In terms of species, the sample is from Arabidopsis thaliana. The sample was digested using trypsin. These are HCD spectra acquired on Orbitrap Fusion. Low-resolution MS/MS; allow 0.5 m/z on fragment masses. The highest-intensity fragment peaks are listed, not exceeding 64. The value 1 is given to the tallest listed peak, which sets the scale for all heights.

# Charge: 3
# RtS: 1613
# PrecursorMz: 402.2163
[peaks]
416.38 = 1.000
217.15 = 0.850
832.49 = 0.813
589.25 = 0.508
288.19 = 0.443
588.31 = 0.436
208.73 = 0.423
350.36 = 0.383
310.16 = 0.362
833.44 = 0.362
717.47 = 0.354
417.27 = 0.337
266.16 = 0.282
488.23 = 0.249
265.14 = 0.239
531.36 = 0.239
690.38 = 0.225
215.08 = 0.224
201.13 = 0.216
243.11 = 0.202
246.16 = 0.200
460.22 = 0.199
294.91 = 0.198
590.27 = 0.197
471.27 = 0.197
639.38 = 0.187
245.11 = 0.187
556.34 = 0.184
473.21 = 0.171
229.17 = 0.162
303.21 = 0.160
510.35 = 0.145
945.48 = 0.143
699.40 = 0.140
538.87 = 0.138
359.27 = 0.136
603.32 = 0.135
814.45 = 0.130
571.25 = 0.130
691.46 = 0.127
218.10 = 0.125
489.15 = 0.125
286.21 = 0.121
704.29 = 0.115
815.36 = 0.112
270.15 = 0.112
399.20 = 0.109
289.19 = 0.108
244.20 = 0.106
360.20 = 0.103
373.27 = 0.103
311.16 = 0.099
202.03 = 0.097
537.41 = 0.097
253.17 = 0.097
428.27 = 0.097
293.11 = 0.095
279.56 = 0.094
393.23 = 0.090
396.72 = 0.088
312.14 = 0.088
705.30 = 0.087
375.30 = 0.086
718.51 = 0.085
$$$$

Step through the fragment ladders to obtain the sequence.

Precursor m/z 402.2163, charge 3+, neutral mass 1203.627 Da.

y series, read from the C-terminus, beginning at water plus a proton (19.018):
y2 303.21: +284.19 = perhaps F + H, or H + M(+15.99), or K/Q + R (order unknown)
y3 416.38: +113.17 = L/I
y4 531.36: +114.98 = D
y5 588.31: +56.95 = G
y6 717.47: +129.16 = E
y7 832.49: +115.02 = D
y8 945.48: +112.99 = L/I
From the last y ion up to MH+: 259.15 = perhaps C + R, or K/Q + M (order unknown)

b series, N-terminal residue first, counted from a proton (1.007):
b 373.27: +372.26 = possibly W + W
b 488.23: +114.96 = D

From these steps alone: <259.15>LDEGDL<284.19>. Leu and Ile weigh the same, so both are written L.

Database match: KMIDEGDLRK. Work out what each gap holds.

259.15: KM, 259.135 by calculation
284.19: RK, 284.196 by calculation
Calculated mass 1203.628 Da; observed 1203.627 Da.

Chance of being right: 99%
Assigned peaks:
* 303.21 = y2
* 416.38 = y3
* 208.73 = y3(2+)
* 531.36 = y4
* 588.31 = y5
* 294.91 = y5(2+)
* 717.47 = y6
* 359.27 = y6(2+)
* 832.49 = y7
* 945.48 = y8
* 473.21 = y8(2+)
* 538.87 = y9(2+)
* 373.27 = b3
* 488.23 = b4
* 471.27 = b4-NH3
* 417.27 = y3+i
* 718.51 = y6+i
* 833.44 = y7+i